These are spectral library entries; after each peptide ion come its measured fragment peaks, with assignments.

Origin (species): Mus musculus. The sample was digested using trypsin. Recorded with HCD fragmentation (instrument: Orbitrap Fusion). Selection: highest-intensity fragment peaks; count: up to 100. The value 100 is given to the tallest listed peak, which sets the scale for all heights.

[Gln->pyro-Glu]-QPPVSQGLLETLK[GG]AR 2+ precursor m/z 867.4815
102.869[2]
107.966[9]
108.147[2]
108.274[3]
110.736[3]
119.700[3]
131.419[3]
150.188[5]
160.024[3]
169.133[74]
173.477[33]
175.118[14] y1
181.097[19] a2
209.091[30] b2
230.909[5]
235.116[7]
245.743[4]
246.157[13] y2
266.149[21] int(PVS-18)
282.074[20]
284.160[23] int(PVS)
306.145[18] b3
377.218[20] a4
378.679[6]
386.205[8] int(SQGL)
393.754[10]
395.228[7]
402.665[6]
405.213[18] b4
488.293[13] y3
492.246[17] b5
533.305[7]
601.374[9] y4
602.286[7] b6-18
639.725[7]
677.331[45] b7
702.419[27] y5
703.433[7]
792.571[6]
831.465[57] y6
943.377[7]
944.550[77] y7
1018.709[7]
1057.638[28] y8
1058.655[8]
1114.659[100] y9
1116.680[8]
1225.690[14] y10-17
1242.712[34] y10
1297.768[7]
1310.195[9]
1311.725[9] y11-18
1329.747[48] y11
1526.865[12]
1591.325[6]
1682.737[6]
1736.013[7]
Confidence in the match: 99%

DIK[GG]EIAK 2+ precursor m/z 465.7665
102.055[4] imm. E
110.071[22]
115.050[7]
115.086[5]
120.081[13]
122.081[5]
127.086[6]
129.102[40] y1-18
130.086[15] y1-17
136.076[13]
140.070[11]
140.143[9]
141.103[13]
147.113[28] y1
156.102[4]
159.076[9]
167.055[6]
169.134[14]
173.128[5]
173.467[11]
175.119[20]
183.113[5]
183.149[27]
185.091[5]
187.144[20]
195.088[6]
197.129[6]
200.138[6] y2-18
201.123[100] a2
203.102[28]
211.145[6]
218.149[13] y2
223.064[8]
224.064[10]
229.118[10] b2
231.098[8]
234.146[6]
246.156[6]
251.069[5]
288.203[4]
304.164[6]
323.202[8]
331.234[9] y3
338.183[7]
344.020[10]
359.028[5]
359.145[4]
360.026[20]
361.026[49]
362.026[69]
363.024[25]
372.189[6]
383.253[5]
403.708[4]
408.747[6]
420.209[7]
430.091[12]
431.089[10]
432.087[22]
433.213[14]
442.269[8] y4-18
447.191[4]
451.256[4]
460.278[19] y4
468.256[4]
478.261[4]
485.271[12] int(IK[GG]E)
495.770[4]
518.772[4]
524.779[5]
532.284[11]
533.955[4]
538.298[10]
552.290[5]
556.310[5] int(K[GG]EIA)
560.302[4]
560.803[5]
588.370[9]
602.310[4]
603.336[11]
604.327[8]
610.818[10]
645.397[20]
652.333[6]
660.354[6]
669.343[20]
675.358[9]
702.416[51] y5
708.882[5]
709.382[6]
711.884[5]
712.403[4]
716.405[21]
761.366[7]
764.367[4]
774.426[6]
788.409[4]
789.402[4]
806.408[20]
816.477[6]
Confidence in the match: 98%

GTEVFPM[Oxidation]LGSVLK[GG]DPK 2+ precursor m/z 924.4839
114.972[5]
121.275[5]
124.578[5]
129.102[12] y1-18
134.927[5]
141.066[18] b2-18
142.031[5]
149.846[68]
149.860[22]
159.076[19] b2
160.102[11]
166.535[6]
169.279[5]
173.474[50]
183.113[11]
216.477[10]
222.148[12]
226.155[16] y2-18
229.118[11]
244.165[100] y2
245.095[31]
270.108[77] b3-18
279.786[11]
285.587[13]
288.118[73] b3
292.847[10]
317.735[11]
341.183[12] y3-18
343.812[10]
359.191[36] y3
374.431[12]
379.232[14]
387.188[26] b4
390.166[17]
392.918[12]
399.990[10]
417.177[12]
435.184[13]
471.255[15] int(LK[GG]D)
471.636[10]
488.254[12]
489.237[15]
497.916[10]
516.253[12] b5-18
601.329[18] y4
618.233[10]
626.352[13]
628.623[11]
657.858[32] y11^2
711.761[10]
714.392[34]
731.394[19] y12^2
813.484[12] y6
827.452[22]
872.066[11]
900.509[16] y7
913.157[12]
957.535[60] y8
1007.557[52]
1070.617[44] y9
1071.548[75]
1105.955[12]
1106.688[11]
1108.780[12]
1154.646[20]
1217.648[12] y10
1250.705[68] y11-64
1254.460[11]
1255.303[10]
1314.707[74] y11
1397.789[14]
1413.938[12]
1461.736[10]
1462.779[11]
1526.697[10]
1614.010[11]
1639.572[11]
1669.596[12]
1745.639[11]
1795.051[12]
Confidence in the match: 99%

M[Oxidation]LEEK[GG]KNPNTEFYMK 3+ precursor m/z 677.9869
104.052[6] imm. M
120.081[6] imm. F
124.112[4]
129.102[33] y1-18
130.032[4]
130.086[16] y1-17
136.076[17] imm. Y
141.102[5]
147.113[30] y1
169.133[34]
173.471[10]
197.128[8] b2-64
212.103[10] int(NP)
233.132[91] a2
260.142[5] y2-18
261.127[27] b2
278.153[31] y2
326.173[8] b3-64
354.178[4]
371.241[8] int(K[GG]K)
378.167[6] int(TEF)
390.168[16] b3
441.217[24] y3
442.195[6] int(PNTE)
461.245[5]
461.739[5]
463.259[6]
470.252[8]
483.221[6] int(EEK[GG]-18)
501.231[11] int(EEK[GG])
502.248[4] b7^2
506.234[8] y8-18^2
506.730[13] y8-17^2
515.238[34] y8^2
519.212[4] b4
528.270[4]
588.287[29] y4
589.272[11]
596.307[4]
611.312[4]
614.322[7] int(EK[GG]KN)
632.309[6]
636.309[7] y10^2
640.317[5]
645.313[4]
650.985[14]
656.659[7] parent-64^3
656.988[9] parent-64^3 13C
697.351[6] b5-64
717.326[15] y5
718.340[6]
724.331[4]
725.353[12]
735.303[4]
743.369[10]
752.328[8] int(PNTEFY)
755.865[5]
757.379[15] y11^2
761.356[5] b5
764.875[4]
796.373[6] b12^2
804.393[4]
808.403[5]
812.895[9] y12-18^2
813.395[10] y12-17^2
818.376[45] y6
821.893[10] y12^2
822.405[10]
829.394[4]
849.402[7]
856.451[4]
866.412[6]
868.415[4]
868.909[10] b13-18^2
877.418[19] y13-18^2
877.908[24] b13^2
886.421[23] y13^2
889.452[6] b6
894.434[4]
914.411[4] y7-18
915.398[7] y7-17
921.480[6]
922.463[7]
932.417[31] y7
939.477[11]
939.948[4]
942.968[9] y14^2
947.949[10]
985.477[6] b7-18
986.464[4] b7-17
1003.483[11] b7
1011.462[6] y8-18
1012.453[12] y8-17
1029.472[100] y8
1126.493[4] y9-17
1143.512[30] y9
1184.540[4]
1271.594[10]
1314.598[4]
1928.441[4]
Confidence in the match: 98%

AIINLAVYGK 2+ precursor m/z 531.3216
101.071[4]
110.071[11]
111.925[3]
120.080[23]
122.583[3]
129.102[40] y1-18
130.086[9] y1-17
133.086[7]
136.075[23] imm. Y
140.143[13]
143.118[8]
147.112[21] y1
153.732[4]
156.075[5]
157.120[8]
157.133[100] a2
163.194[8]
171.113[10]
173.128[9]
173.143[6]
173.386[4]
173.464[27]
173.483[18]
175.027[7]
175.118[24]
183.148[7]
185.128[46] b2
187.145[22]
199.180[13]
200.138[8]
204.134[21] y2
216.097[14]
218.058[36]
225.199[6]
227.174[8]
228.134[20]
242.186[4]
254.815[7]
262.151[13]
263.140[15]
299.171[11] int(NLA)
301.139[8]
303.112[9]
314.570[6]
319.480[7]
330.141[6]
341.218[18] int(IIN)
354.286[8]
367.196[52] y3
367.243[8]
398.240[15] int(NLAV)
412.253[15] b4
413.264[14]
442.631[7]
448.185[8]
466.265[14] y4
537.305[33] y5
542.299[8]
571.098[7]
585.595[9]
617.364[22]
637.352[10]
650.392[32] y6
706.404[10]
730.445[48]
734.422[15]
759.463[8]
764.435[52] y7
802.447[9]
818.502[7]
819.465[8]
820.457[19]
843.530[29]
847.505[35]
861.502[9]
877.512[74] y8
882.423[8]
888.501[10]
933.541[12]
943.535[36]
Confidence in the match: 99%